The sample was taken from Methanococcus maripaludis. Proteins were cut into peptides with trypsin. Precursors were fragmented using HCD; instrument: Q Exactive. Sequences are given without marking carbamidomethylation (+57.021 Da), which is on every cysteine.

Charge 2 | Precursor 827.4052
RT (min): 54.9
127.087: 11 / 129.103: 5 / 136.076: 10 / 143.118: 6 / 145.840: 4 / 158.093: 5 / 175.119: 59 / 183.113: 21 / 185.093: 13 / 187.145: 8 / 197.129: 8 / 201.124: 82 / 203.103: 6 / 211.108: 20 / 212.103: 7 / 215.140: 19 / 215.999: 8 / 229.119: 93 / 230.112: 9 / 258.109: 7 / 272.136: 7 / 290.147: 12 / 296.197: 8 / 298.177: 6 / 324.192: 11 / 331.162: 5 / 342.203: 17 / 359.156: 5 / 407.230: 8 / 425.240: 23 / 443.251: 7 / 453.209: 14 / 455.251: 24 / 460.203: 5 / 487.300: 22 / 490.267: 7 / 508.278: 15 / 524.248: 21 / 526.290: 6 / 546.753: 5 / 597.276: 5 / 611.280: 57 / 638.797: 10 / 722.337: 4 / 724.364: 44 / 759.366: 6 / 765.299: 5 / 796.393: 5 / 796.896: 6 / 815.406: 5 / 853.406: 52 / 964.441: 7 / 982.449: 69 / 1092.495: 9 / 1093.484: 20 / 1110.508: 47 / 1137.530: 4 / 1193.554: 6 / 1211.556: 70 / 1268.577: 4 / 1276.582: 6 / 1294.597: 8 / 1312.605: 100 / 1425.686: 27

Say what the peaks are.
175.119 (y1 +R) | 290.147 (y2 +D) | 453.209 (y3 +Y) | 524.248 (y4 +A) | 611.280 (y5 +S) | 724.364 (y6 +L) | 853.406 (y7 +E) | 982.449 (y8 +E) | 1110.508 (y9 +Q) | 1211.556 (y10 +T) | 1312.605 (y11 +T) | 1425.686 (y12 +I) | 229.119 (b2 +EV) | 342.203 (b3 +I) | 443.251 (b4 +T) | 158.093 (y1-NH3) | 272.136 (y2-H2O) | 964.441 (y8-H2O) | 1092.495 (y9-H2O) | 1093.484 (y9-NH3) | 546.753 (y9-H2O^2+) | 1193.554 (y10-H2O) | 597.276 (y10-H2O^2+) | 1294.597 (y11-H2O) | 211.108 (b2-H2O) | 324.192 (b3-H2O) | 425.240 (b4-H2O) | 526.290 (b5-H2O) | 201.124 (a2) | 185.093 (int. TT-H2O) | 187.145 (int. IT-CO) | 197.129 (int. IT-H2O) | 203.103 (int. TT) | 212.103 (int. TQ-H2O) | 215.140 (int. IT) | 230.112 (int. TQ) | 258.109 (int. QE) | 331.162 (int. TTQ) | 359.156 (int. TQE) | 460.203 (int. TTQE) | 136.076 (imm(Y))

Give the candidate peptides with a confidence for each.
EVITTQEELSAYDR
How sure: 0.99
Alternative assignments: -

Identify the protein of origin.
DNA polymerase III subunit epsilon (HNP94_001150, A0A2L1C8R5), residues 261 to 274 (other genes whose proteins hold it: 2).

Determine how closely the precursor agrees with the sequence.
The error is +3.9 ppm relative to the theoretical m/z of 827.4019.

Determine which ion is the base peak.
The ion at m/z 1312.605 is y11, corresponding to the last 11 residues (TTQEELSAYDR), charge 1+.

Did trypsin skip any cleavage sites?
The peptide contains none.